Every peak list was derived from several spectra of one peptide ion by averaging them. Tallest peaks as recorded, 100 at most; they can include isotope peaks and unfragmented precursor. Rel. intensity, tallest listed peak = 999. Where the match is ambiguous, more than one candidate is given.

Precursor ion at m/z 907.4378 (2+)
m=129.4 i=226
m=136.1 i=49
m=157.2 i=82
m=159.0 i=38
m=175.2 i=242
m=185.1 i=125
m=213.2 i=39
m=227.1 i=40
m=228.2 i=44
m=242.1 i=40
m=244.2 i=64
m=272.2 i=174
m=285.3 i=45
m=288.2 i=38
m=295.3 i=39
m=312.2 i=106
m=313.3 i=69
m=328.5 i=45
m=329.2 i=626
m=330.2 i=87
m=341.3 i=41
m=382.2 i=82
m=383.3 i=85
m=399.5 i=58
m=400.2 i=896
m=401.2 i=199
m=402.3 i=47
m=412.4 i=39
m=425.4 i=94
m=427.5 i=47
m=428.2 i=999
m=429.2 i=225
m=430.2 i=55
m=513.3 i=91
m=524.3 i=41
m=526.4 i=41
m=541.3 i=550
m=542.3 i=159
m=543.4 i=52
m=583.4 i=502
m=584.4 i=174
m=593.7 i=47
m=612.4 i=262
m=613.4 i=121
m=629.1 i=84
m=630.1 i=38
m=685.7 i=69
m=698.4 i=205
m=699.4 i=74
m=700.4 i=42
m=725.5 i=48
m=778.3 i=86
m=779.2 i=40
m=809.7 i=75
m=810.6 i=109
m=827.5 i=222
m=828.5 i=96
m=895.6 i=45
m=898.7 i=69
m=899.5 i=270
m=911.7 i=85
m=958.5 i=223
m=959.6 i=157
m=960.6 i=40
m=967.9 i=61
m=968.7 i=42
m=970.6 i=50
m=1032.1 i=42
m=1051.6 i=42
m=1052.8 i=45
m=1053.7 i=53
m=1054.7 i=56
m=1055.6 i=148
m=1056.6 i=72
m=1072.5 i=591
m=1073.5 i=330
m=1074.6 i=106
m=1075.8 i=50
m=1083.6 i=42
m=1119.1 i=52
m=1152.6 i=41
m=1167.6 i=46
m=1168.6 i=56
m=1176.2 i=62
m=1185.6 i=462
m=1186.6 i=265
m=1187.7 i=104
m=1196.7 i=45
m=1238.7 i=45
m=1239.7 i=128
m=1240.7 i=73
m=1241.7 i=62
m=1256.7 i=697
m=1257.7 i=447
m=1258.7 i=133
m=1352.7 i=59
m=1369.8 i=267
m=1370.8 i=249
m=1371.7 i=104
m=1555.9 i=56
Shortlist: {"C[+57.0215]QGVIALNMEDGTLHR": 0.98}
Molecular formula: C74H124N24O25S2 | Monoisotopic mass: 1812.8611 Da | Backbone bonds with an ion: 12 of 15
Annotation: y1-H2O at 157.2, y1 at 175.2, b2-NH3 at 272.2, y2-NH3 at 295.3, y2 at 312.2, b3-NH3 at 329.2, y3 at 425.4, b4-NH3 at 428.2, b4-NH3 isotope at 429.2, y4 at 526.4, b5-NH3 at 541.3, b5-NH3 isotope at 542.3, y5 at 583.4, y5 isotope at 584.4, b6-NH3 at 612.4, b6-NH3 isotope at 613.4, y11++ at 629.1, y6 at 698.4, y6 isotope at 699.4, b7-NH3 at 725.5, y7 at 827.5, y7 isotope at 828.5, y8 at 958.5, y8 isotope at 959.6, b9-NH3 at 970.6, y9-NH3 at 1055.6, y9-NH3 isotope at 1056.6, y9 at 1072.5, y9 isotope at 1073.5, y10-H2O at 1167.6, y10-NH3 at 1168.6, y10 at 1185.6, y10 isotope at 1186.6, y11-H2O at 1238.7, y11-NH3 at 1239.7, y11-NH3 isotope at 1240.7, y11 at 1256.7, y11 isotope at 1257.7, y12-NH3 at 1352.7, y12 at 1369.8, y12 isotope at 1370.8

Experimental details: Species: Zea mays. Fragmentation: HCD. Fragment m/z values are accurate only to about 0.5.